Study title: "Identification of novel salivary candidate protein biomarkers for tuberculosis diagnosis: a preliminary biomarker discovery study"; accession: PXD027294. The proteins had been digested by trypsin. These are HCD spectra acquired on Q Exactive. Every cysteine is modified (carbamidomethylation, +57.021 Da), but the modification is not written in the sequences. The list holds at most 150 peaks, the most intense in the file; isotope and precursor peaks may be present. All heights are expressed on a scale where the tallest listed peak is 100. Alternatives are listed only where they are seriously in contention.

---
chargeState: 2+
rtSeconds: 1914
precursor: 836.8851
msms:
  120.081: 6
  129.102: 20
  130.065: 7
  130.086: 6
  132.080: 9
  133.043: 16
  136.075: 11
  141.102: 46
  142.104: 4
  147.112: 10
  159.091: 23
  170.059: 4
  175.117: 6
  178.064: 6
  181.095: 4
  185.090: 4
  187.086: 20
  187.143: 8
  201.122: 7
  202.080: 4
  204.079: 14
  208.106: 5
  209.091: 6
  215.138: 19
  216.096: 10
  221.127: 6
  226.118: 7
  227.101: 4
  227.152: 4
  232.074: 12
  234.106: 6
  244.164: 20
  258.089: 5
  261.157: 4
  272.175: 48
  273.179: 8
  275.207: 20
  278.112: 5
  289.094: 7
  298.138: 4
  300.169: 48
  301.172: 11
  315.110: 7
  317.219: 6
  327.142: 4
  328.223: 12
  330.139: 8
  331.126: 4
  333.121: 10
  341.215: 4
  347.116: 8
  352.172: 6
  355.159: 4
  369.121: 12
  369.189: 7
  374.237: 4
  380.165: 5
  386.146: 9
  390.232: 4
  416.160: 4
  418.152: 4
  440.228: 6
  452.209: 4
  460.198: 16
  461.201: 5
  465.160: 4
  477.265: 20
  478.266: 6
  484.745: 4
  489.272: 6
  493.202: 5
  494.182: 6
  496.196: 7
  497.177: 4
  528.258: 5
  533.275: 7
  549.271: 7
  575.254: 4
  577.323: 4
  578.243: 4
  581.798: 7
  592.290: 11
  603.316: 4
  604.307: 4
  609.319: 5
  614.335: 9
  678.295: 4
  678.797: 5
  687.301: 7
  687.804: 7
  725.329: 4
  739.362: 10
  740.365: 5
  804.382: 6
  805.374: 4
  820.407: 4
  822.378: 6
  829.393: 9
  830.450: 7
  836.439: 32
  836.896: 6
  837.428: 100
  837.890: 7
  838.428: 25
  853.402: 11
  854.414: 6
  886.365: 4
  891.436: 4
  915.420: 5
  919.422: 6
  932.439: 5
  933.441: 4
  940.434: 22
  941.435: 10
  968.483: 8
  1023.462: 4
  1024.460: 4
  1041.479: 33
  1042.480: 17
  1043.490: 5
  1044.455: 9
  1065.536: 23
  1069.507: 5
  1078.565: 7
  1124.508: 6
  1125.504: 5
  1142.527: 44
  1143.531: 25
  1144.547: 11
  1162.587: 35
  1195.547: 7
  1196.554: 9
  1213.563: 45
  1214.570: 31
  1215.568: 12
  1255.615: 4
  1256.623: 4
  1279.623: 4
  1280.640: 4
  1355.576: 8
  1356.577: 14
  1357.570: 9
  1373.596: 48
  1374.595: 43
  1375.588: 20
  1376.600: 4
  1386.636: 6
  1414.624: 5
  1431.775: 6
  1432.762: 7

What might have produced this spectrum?
  LWCATTSNFDSDKK (firm, 99%)

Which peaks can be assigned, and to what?
300.17 b2+; 272.18 a2+; 1373.60 y12+; 1213.56 y11+; 1142.53 y10+; 1374.60 y12+ M+1; 1041.48 y9+; 1214.57 y11+ M+1; 1143.53 y10+ M+1; 159.09 imm. W; 940.43 y8+; 1375.59 y12+ M+2; 477.27 y4+; 129.10 y1-H2O+; 275.21 y2+; 1042.48 y9+ M+1; 460.20 b3+; 133.04 imm. C(cam); 1356.58 y12-NH3+; 204.08 CA-CO internal; 1215.57 y11+ M+2; 232.07 CA internal; 301.17 b2+ M+1; 853.40 y7+; 592.29 y5+; 941.44 y8+ M+1; 147.11 y1+; 333.12 CAT internal; 739.36 y6+; 1357.57 y12-NH3+ M+1; 1196.55 y11-H2O+ M+1; 273.18 a2+ M+1; 347.12 WC internal; 1355.58 y12-H2O+; 687.30 y12++; 687.80 y12++ M+1; 1195.55 y11-H2O+; 315.11 CAT-H2O internal; 120.08 imm. F; 130.09 y1-NH3+; 1124.51 y10-H2O+; 478.27 y4+ M+1; 678.80 y12-H2O++ M+1; 1125.50 y10-H2O+ M+1; 461.20 b3+ M+1; 740.37 y6+ M+1; 1043.49 y9+ M+2; 202.08 SN internal; 678.30 y12-H2O++; 465.16 FDSD internal; 1376.60 y12+ M+3; 390.23 y3+; 1023.46 y9-H2O+; 1024.46 y9-H2O+ M+1; 418.15 WCA internal